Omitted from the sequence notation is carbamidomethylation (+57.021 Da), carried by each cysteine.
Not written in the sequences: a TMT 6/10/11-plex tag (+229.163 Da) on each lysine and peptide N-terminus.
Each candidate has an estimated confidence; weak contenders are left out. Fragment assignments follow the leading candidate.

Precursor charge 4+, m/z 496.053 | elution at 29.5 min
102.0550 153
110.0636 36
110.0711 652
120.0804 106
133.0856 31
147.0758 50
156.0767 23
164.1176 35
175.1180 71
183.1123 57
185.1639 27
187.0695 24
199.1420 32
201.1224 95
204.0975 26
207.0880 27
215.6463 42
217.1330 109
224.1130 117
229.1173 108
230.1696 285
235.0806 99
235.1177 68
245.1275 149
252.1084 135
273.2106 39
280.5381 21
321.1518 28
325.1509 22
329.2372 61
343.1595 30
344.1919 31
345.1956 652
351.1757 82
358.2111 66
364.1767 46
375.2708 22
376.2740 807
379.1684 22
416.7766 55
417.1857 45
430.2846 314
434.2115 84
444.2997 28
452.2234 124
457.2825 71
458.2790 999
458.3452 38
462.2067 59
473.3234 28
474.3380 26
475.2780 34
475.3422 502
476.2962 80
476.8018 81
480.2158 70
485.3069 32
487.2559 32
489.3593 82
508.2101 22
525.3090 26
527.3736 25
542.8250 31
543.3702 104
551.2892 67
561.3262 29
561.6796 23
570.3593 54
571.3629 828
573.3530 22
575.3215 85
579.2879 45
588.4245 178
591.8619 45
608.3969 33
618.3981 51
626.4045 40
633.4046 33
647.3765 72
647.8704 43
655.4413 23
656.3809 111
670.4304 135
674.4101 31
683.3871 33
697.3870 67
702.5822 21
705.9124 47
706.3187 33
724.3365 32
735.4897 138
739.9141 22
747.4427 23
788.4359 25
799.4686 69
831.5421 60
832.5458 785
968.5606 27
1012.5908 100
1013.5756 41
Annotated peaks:
mz,ion
102.0550,Imm-E
110.0711,Imm-H
120.0804,Imm-F
201.1224,VE-CO internal
217.1330,PF-CO internal
224.1130,NH-CO internal
229.1173,VE internal
230.1696,whole tag
235.1177,HP internal
245.1275,PF internal
252.1084,NH internal
325.1509,EVN-H2O internal
343.1595,EVN internal
345.1956,b_1
351.1757,VNH internal
358.2111,PFI internal
376.2740,y_1
416.7766,y_5^2+
430.2846,a_2
457.2825,PFIV internal
458.2790,b_2
475.3422,y_2
480.2158,EVNH internal
485.3069,y_6^2+
543.3702,a_3
571.3629,b_3
575.3215,b_8^2+
588.4245,y_3
591.8619,y_8^2+
647.3765,y_9-H2O^2+
647.8704,y_9-NH3^2+
656.3809,y_9^2+
670.4304,b_4
697.3870,b_10^2+
705.9124,y_10^2+
735.4897,y_4
799.4686,b_5
832.5458,y_5
1012.5908,b_7
Putative IDs:
* DILVEVNHPFIVK (0.99)
Calculated mass: 1980.1814 Da | Explained intensity: 77% | Measured neutral mass: 1980.183 Da | Residues the ladder does not order: V6-N7

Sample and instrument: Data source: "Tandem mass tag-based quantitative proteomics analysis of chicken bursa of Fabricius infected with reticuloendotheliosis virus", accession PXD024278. The specimen is from Gallus gallus. Proteolysis: trypsin. Setup: Q Exactive Plus, HCD.